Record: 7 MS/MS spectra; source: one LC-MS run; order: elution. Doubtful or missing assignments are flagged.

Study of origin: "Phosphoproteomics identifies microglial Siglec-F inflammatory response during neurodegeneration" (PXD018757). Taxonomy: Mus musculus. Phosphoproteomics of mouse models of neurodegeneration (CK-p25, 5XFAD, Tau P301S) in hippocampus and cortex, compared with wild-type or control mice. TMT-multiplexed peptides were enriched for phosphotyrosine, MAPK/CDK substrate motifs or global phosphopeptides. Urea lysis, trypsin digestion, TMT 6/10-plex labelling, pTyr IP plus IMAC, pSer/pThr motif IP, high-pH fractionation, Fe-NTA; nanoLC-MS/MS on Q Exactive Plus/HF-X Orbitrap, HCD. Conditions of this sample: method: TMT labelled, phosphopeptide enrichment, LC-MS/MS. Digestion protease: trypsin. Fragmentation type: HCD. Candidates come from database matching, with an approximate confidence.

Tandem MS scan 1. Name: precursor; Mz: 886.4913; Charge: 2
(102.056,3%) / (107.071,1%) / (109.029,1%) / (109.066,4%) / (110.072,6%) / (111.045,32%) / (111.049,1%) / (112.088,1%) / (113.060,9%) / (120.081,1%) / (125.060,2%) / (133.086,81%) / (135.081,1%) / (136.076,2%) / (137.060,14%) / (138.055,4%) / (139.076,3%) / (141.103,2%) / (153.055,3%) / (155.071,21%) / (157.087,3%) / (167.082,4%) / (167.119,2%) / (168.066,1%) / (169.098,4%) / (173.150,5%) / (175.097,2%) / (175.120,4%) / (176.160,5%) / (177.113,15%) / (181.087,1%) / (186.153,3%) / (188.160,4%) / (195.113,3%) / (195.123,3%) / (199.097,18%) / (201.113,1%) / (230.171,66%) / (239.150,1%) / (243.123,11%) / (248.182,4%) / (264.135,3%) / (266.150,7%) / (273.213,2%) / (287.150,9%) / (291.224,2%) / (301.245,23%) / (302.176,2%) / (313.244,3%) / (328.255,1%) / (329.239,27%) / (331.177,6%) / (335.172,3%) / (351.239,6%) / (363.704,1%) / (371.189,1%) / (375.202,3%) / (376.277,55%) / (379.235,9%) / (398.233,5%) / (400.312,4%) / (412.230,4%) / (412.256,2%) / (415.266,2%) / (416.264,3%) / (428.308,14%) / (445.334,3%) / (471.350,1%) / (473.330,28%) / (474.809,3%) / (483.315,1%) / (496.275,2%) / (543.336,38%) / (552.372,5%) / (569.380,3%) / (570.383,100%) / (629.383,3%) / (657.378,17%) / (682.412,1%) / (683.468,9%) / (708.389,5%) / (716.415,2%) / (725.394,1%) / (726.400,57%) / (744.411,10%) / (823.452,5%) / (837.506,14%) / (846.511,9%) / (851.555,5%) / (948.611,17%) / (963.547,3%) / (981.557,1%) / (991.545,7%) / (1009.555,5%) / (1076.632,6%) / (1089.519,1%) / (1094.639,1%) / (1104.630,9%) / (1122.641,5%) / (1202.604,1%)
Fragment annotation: int PA-CO = 141.103 | int PP-CO = 167.119 | int PA = 169.098 | int PP = 195.113 | intact tag = 230.171 | int PPA = 266.150 | a(1) = 301.245 | b(1) = 329.239 | y(1) = 376.277 | int PPAL = 379.235 | a(2) = 400.312 | b(2) = 428.308 | y(2) = 473.330 | y(7)(2+) = 474.809 | b(3) = 543.336 | y(3)-H2O = 552.372 | y(3) = 570.383 | a(4) = 629.383 | b(4) = 657.378 | y(4) = 683.468 | b(5)-H3PO4 = 726.400 | b(6)-H3PO4 = 823.452 | p-H3PO4(2+) = 837.506 | y(6) = 851.555 | y(7) = 948.611 | b(8)-H3PO4 = 991.545 | b(8) = 1089.519 | b(9)-H3PO4 = 1104.630 | b(9) = 1202.604
Proposed peptide: [+229.1629]-VVDNS[+79.9663]PPALPPK[+229.1629]
Confidence: very strong
Theoretical neutral mass: 1770.9687 Da; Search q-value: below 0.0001; Organism: Mus musculus; Order not fixed by the main ion series: P7-A8

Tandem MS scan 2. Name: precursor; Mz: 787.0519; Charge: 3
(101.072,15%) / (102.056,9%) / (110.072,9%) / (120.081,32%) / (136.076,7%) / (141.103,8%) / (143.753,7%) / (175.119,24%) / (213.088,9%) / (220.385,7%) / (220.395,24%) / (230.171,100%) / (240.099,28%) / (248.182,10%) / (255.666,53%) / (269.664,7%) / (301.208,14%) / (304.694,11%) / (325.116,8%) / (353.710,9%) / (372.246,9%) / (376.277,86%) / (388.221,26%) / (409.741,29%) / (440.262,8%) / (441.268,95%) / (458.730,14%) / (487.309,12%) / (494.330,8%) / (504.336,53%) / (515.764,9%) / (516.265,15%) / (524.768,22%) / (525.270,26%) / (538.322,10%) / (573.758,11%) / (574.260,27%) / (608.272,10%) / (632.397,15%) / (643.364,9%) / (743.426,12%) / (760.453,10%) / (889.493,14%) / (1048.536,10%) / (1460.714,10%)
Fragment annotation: imm. Q = 101.072 | imm. E = 102.056 | intact tag = 230.171 | b(1) = 301.208 | b(2) = 372.246 | y(1) = 376.277 | b(3)-H3PO4 = 441.268 | y(2)-NH3 = 487.309 | y(2) = 504.336 | b(4)-H3PO4 = 538.322 | y(3) = 632.397 | y(4)-NH3 = 743.426 | y(4) = 760.453 | y(5) = 889.493
Proposed peptide: [+229.1629]-AAS[+79.9663]PPAS[+79.9663]ASDLIEQQQK[+229.1629]
Confidence: weak
Close rivals: [+229.1629]-AAS[+79.9663]PPASAS[+79.9663]DLIEQQQK[+229.1629] - very weak
Organism: Mus musculus

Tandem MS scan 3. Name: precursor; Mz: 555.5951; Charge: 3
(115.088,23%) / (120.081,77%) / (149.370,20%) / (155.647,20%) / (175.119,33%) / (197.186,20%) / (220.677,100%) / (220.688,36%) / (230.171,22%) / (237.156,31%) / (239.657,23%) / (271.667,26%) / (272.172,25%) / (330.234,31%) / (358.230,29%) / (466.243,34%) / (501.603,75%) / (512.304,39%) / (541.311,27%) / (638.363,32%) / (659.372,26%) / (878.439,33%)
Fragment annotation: imm. F = 120.081 | y(1) = 175.119 | intact tag = 230.171 | b(2)(2+) = 237.156 | b(3)-H3PO4(2+) = 271.667 | y(4) = 466.243 | y(8) = 878.439
Proposed peptide: [+229.1629]-SRS[+79.9663]M[+15.9949]PSLDFSGR
Confidence: moderate
Close rivals: [+229.1629]-S[+79.9663]RSM[+15.9949]PSLDFSGR - very weak
Organism: Mus musculus

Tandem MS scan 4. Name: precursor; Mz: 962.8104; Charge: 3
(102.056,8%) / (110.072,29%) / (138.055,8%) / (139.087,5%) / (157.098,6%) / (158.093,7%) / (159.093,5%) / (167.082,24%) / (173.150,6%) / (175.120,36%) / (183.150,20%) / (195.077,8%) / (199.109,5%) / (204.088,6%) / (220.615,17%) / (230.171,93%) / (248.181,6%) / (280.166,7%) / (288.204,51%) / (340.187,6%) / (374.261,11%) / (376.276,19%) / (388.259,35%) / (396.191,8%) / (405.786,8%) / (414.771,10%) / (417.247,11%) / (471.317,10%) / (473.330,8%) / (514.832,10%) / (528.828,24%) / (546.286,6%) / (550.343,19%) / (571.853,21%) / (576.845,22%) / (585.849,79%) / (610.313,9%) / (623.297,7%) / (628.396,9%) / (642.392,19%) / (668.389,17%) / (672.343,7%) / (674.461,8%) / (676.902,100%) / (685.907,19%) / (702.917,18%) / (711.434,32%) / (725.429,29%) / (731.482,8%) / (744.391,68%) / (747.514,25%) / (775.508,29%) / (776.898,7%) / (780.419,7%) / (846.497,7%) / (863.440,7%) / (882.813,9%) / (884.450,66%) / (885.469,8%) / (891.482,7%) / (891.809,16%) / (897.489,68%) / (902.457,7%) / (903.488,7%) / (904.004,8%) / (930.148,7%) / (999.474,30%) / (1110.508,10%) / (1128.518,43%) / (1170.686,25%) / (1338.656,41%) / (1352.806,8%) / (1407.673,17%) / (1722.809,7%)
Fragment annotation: imm. E = 102.056 | y(1)-NH3 = 158.093 | y(1) = 175.120 | int TP = 199.109 | intact tag = 230.171 | y(2) = 288.204 | int PIE = 340.187 | b(3)(2+) = 388.259 | int PPSN = 396.191 | y(3) = 417.247 | b(6)(2+) = 528.828 | y(4) = 546.286 | b(7)-H2O(2+) = 576.845 | b(7)(2+) = 585.849 | b(8)(2+) = 642.392 | b(2) = 674.461 | b(9)-H3PO4(2+) = 676.902 | b(10)-H3PO4(2+) = 725.429 | y(6) = 744.391 | a(3) = 747.514 | b(3) = 775.508 | b(12)-H3PO4(2+) = 846.497 | y(8)-H3PO4 = 884.450 | b(13)-H3PO4(2+) = 904.004 | p-H3PO4(3+) = 930.148 | y(9)-H3PO4 = 999.474 | y(10)-H3PO4 = 1128.518 | b(7) = 1170.686 | y(12)-H3PO4 = 1338.656 | b(9)-H3PO4 = 1352.806
Proposed peptide: [+229.1629]-SK[+229.1629]TPPSNLS[+79.9663]PIEDAS[+79.9663]PTEELR
Confidence: very strong
Theoretical neutral mass: 2885.3866 Da; Organism: Mus musculus; Order not fixed by the main ion series: S1-K2, P4-S6, S9-S15, P16-T17

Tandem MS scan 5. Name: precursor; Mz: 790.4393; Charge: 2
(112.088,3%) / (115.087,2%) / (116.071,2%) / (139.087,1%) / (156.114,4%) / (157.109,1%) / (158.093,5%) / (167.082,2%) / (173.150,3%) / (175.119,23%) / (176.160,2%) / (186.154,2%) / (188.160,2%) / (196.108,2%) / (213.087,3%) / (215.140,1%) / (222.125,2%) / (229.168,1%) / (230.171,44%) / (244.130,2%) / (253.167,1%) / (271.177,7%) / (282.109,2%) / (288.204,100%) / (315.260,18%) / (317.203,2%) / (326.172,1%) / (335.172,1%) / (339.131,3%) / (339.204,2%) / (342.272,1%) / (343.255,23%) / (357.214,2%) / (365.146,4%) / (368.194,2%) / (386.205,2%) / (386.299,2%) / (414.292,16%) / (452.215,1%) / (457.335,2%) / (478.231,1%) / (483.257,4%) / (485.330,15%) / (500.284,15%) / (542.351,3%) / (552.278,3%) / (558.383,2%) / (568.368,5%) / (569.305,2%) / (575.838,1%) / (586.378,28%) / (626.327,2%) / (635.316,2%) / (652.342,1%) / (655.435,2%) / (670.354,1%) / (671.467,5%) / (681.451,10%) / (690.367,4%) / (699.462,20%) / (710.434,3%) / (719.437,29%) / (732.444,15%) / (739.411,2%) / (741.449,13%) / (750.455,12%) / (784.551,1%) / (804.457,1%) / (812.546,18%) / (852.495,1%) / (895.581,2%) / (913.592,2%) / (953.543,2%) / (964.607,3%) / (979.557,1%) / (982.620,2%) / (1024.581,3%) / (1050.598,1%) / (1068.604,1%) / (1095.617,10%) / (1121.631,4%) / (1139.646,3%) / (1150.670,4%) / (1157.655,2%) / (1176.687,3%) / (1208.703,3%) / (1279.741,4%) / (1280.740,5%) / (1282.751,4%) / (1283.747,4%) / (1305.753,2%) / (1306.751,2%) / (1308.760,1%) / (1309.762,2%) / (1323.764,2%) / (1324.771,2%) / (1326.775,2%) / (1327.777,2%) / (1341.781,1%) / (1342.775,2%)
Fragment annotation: imm. R-NH3 = 112.088 | y(1)-H2O = 157.109 | y(1)-NH3 = 158.093 | y(1) = 175.119 | int PD = 213.087 | int TI = 215.140 | intact tag = 230.171 | int AAT = 244.130 | y(2)-NH3 = 271.177 | y(2) = 288.204 | a(1) = 315.260 | int PDL = 326.172 | b(1) = 343.255 | int AATI = 357.214 | y(3)-NH3 = 386.205 | a(2) = 386.299 | b(2) = 414.292 | a(3) = 457.335 | y(4)-NH3 = 483.257 | b(3) = 485.330 | y(4) = 500.284 | a(4) = 558.383 | b(4)-H2O = 568.368 | y(5)-H3PO4 = 569.305 | b(4) = 586.378 | y(6)-H3PO4 = 670.354 | a(5) = 671.467 | b(5)-H2O = 681.451 | b(5) = 699.462 | p-H3PO4(2+) = 741.449 | a(6) = 784.551 | b(6) = 812.546 | b(7)-H2O = 895.581 | b(7) = 913.592 | b(8)-H3PO4 = 982.620 | y(10)-H3PO4 = 1068.604 | y(11)-H3PO4 = 1139.646
Proposed peptide: [+229.1629]-IAATILTS[+79.9663]PDLR
Confidence: very strong
Theoretical neutral mass: 1578.8585 Da; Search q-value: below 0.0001; Organism: Mus musculus; Order not fixed by the main ion series: P9-D10

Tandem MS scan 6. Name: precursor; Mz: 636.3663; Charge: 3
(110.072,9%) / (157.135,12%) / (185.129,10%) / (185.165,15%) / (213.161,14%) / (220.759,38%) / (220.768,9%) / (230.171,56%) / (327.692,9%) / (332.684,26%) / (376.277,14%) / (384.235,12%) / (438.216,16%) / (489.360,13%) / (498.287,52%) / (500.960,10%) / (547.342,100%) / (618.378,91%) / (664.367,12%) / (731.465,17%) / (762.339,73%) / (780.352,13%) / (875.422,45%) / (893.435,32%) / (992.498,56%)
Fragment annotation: int IA-CO = 157.135 | int IA = 185.129 | int IV-CO = 185.165 | int IV = 213.161 | intact tag = 230.171 | y(1) = 376.277 | b(3)-H3PO4 = 498.287 | y(3) = 547.342 | y(4) = 618.378 | y(5) = 731.465 | b(5)-H2O = 762.339 | b(5) = 780.352 | b(6)-H2O = 875.422 | b(6) = 893.435 | b(7) = 992.498
Proposed peptide: [+229.1629]-QAS[+79.9663]PSIVIALAGNK[+229.1629]
Confidence: very strong
Theoretical neutral mass: 1906.0695 Da; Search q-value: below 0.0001; Organism: Mus musculus; Order not fixed by the main ion series: Q1-S5, I8-A9, G12-N13

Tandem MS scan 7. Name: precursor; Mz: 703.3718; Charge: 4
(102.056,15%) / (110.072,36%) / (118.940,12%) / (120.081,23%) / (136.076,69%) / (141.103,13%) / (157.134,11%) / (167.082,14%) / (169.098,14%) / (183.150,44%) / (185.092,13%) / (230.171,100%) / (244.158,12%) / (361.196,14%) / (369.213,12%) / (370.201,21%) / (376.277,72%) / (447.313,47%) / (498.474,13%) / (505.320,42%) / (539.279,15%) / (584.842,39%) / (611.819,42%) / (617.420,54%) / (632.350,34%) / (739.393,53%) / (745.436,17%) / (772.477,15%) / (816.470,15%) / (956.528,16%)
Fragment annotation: imm. E = 102.056 | intact tag = 230.171 | y(1) = 376.277 | y(2) = 447.313 | y(4) = 617.420 | b(4) = 632.350 | b(5) = 745.436 | b(6) = 816.470 | b(8)-H3PO4 = 956.528
Proposed peptide: [+229.1629]-ESVSLAGT[+79.9663]PSDETLATDPLGLAK[+229.1629]
Confidence: moderate
Close rivals: [+229.1629]-ESVSLAGTPS[+79.9663]DETLATDPLGLAK[+229.1629] - very weak